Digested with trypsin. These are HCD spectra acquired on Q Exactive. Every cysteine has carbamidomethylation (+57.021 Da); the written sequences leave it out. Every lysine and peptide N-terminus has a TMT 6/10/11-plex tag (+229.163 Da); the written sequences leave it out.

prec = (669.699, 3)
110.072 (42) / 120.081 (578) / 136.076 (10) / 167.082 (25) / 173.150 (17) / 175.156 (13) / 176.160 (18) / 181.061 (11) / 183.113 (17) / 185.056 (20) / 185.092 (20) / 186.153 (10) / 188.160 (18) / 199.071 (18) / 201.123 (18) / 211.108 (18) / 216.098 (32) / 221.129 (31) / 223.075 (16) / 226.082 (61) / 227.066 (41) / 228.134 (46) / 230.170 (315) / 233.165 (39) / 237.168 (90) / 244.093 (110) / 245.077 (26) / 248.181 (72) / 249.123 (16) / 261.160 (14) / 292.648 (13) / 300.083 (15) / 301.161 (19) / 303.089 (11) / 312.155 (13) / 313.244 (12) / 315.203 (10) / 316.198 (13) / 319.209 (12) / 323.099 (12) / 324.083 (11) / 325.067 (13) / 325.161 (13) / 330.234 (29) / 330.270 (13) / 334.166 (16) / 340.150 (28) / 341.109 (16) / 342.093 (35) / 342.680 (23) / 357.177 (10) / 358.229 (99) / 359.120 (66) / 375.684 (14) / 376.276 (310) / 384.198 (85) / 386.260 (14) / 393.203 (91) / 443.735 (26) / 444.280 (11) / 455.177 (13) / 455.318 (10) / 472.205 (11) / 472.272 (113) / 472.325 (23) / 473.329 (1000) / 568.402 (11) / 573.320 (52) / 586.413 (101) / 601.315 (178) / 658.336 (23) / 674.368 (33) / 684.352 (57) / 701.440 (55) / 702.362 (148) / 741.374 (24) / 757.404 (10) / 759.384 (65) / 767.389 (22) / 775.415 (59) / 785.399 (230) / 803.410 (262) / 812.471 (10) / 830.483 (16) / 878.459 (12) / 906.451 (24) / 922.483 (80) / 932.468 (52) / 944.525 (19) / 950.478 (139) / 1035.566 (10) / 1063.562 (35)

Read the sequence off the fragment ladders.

The precursor is at m/z 669.699, its charge is 3+, and its neutral mass is 2006.075 Da.

Start at 19.018 (water plus a proton) and follow the y series from the C-terminus:
y1 376.276: +357.258 = K(+229.16)
y2 473.329: +97.053 = P
y3 586.413: +113.084 = L/I
y4 701.440: +115.027 = D
y5 830.483: +129.043 = E
y6 944.525: +114.042 = N
Gap from the last y ion to MH+: 1062.56 = residues not identified by this step

b ions: N-terminus first, starting mass one proton (1.007):
b1 358.229: +357.222 = Q with the terminal +229.16
b2 472.272: +114.043 = N
b3 601.315: +129.043 = E
b4 702.362: +101.047 = T
b5 803.410: +101.048 = T
b6 950.478: +147.068 = F
b7 1063.562: +113.084 = L/I

Assigned peptide QNETTFLNEDLPK, theoretical mass 2006.073 Da. The mass differences alone cannot distinguish L from I.

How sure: 0.99
Peak identities:
mz,ion
120.081,Imm-F
216.098,internal NE-28
221.129,internal TF-28
226.082,internal NE-18
227.066,internal ED-18
228.134,internal LN
230.170,intact tag
233.165,internal FL-28
237.168,y2(2+)
244.093,internal NE
245.077,internal ED
249.123,internal TF
261.160,internal FL
330.234,a1
341.109,internal NED-18
357.177,internal LNE
358.229,b1
359.120,internal NED
376.276,y1
444.280,a2
455.318,y2-18
472.205,internal LNED
472.272,b2
473.329,y2
568.402,y3-18
573.320,a3
586.413,y3
601.315,b3
674.368,a4
684.352,b4-18
701.440,y4
702.362,b4
775.415,a5
785.399,b5-18
803.410,b5
812.471,y5-18
830.483,y5
922.483,a6
932.468,b6-18
944.525,y6
950.478,b6
1035.566,a7
1063.562,b7